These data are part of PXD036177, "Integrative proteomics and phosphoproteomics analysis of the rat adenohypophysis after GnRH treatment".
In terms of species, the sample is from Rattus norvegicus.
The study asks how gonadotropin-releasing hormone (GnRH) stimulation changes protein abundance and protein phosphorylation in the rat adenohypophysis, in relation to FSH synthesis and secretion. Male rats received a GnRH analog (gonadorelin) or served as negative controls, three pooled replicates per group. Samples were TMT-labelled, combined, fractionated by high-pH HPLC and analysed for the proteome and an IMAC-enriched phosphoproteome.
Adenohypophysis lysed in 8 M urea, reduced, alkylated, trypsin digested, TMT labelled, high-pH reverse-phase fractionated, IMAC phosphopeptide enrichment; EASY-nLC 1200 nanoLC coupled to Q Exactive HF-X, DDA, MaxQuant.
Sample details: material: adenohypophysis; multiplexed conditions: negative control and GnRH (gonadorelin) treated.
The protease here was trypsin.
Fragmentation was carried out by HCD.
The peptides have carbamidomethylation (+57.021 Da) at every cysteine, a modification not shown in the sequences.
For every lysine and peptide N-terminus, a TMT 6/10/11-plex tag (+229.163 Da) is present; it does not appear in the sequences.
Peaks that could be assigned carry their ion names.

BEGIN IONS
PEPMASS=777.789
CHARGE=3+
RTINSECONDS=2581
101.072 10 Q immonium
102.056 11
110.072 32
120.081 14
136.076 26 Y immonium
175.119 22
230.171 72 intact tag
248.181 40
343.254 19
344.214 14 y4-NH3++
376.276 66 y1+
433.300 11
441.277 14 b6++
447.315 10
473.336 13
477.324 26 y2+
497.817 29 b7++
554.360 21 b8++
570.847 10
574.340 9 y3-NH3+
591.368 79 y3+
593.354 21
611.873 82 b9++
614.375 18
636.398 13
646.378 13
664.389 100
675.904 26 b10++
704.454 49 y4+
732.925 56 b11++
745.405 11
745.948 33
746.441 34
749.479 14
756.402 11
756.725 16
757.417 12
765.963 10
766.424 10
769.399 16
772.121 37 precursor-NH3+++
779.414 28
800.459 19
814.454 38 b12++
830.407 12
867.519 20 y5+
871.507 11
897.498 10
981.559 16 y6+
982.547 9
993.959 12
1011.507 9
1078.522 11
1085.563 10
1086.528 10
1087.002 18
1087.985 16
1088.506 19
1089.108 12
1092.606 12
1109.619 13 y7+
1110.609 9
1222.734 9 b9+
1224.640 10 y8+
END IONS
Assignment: RTPSPLILDQNYINTK (confidence 0.99)
Formula: C99[13C]8H177N25[15N]2O30 | Calculated monoisotopic mass: 2330.3364 Da | Intensity explained: 49% | From protein: Cyclin-L1 (Ccnl1, Q9R1Q2) | Position in protein: 164-179 | Taxon: Rattus norvegicus | Observed mass: 2330.345 Da | Residues whose order the peaks leave open: R1-L6